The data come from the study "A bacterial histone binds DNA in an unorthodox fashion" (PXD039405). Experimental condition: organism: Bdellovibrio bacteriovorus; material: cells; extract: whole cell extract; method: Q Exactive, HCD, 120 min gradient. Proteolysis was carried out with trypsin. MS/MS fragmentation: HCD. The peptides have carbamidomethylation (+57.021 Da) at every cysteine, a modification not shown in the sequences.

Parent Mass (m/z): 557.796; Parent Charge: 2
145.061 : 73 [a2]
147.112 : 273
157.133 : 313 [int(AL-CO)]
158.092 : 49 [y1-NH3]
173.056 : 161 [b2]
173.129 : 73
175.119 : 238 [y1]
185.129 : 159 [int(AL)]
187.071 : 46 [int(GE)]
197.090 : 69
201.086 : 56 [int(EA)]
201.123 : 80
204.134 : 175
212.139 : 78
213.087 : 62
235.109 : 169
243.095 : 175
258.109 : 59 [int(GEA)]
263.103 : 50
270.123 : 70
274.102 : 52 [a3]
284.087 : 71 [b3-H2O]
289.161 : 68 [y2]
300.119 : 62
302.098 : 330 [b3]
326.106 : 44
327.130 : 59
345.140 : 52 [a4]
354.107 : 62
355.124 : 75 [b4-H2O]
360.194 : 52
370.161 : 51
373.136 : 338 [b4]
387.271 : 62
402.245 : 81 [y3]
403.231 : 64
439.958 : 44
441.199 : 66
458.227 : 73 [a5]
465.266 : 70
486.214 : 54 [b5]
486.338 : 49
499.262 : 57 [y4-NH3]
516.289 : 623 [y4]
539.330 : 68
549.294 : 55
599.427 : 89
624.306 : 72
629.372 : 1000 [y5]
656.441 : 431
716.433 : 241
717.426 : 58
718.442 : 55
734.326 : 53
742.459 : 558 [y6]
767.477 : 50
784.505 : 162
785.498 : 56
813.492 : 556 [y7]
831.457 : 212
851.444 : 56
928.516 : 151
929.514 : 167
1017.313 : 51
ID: N[Deamidated]GEALINLNR
How sure: 0.99
Formula: C46H79N15O17 | Matched intensity: 56% | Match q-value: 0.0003 | Protein match: Two-component response regulator (Bd0569, Q6MQA9) | Protein positions: 143-152 | Taxon: Bdellovibrio bacteriovorus | Residues whose order the peaks leave open: N1-G2